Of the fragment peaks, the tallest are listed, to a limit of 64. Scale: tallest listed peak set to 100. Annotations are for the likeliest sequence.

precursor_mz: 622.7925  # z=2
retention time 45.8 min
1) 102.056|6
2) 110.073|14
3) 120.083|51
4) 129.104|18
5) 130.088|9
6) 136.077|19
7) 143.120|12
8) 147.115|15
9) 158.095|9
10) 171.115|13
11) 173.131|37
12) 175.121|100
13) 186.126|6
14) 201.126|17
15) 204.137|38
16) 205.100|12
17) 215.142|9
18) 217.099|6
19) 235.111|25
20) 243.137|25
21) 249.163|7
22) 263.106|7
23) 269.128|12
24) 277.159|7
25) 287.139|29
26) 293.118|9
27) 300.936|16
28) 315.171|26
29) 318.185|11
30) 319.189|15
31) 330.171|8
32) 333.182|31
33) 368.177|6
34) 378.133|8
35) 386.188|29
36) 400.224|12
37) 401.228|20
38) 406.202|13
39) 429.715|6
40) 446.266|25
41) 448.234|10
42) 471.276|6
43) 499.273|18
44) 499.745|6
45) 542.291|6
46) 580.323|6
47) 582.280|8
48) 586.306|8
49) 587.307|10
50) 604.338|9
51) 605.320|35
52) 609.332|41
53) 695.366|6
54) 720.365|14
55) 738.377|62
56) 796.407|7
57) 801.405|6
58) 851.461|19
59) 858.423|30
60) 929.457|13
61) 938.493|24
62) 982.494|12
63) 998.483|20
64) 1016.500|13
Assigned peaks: [(175.121, "y1"), (582.280, "y4"), (695.366, "y5"), (796.407, "y6"), (982.494, "y8"), (263.106, "b2"), (378.133, "b3"), (158.095, "y1-NH3"), (235.111, "a2"), (120.083, "Imm-F"), (136.077, "Imm-Y")]
Interpretation: DFDATLYM[+15.9949]PR 0.99
Precursor mass error: +12.9 ppm; Protein match: 3-oxoacyl-[acyl-carrier-protein] synthase 2 (fabF, A0AAW9K1L4); Position in protein: 54-63; Observed mass: 1243.570 Da; Order not shown by the fragments: D1-F2, Y7-P9
Looks chimeric with: FTHISTGGGASLEYLEGK, charge 3, m/z 622.99; its peaks: y1 147.115, y2 204.137, y3 333.182, b3 386.188, y4 446.266, b4 499.273, b5 586.306, y5 609.332, y6 738.377, b8 801.405, y7 851.461, b9 858.423, b10 929.457, y8 938.493, b11 1016.500

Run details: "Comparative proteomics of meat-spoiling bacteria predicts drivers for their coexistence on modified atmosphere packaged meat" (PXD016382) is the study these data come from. Experimental condition: material: bacterial cells; medium: meat simulation medium; time: exponential growth phase. For digestion, trypsin was used. Fragmentation: HCD; instrument: Q Exactive HF-X.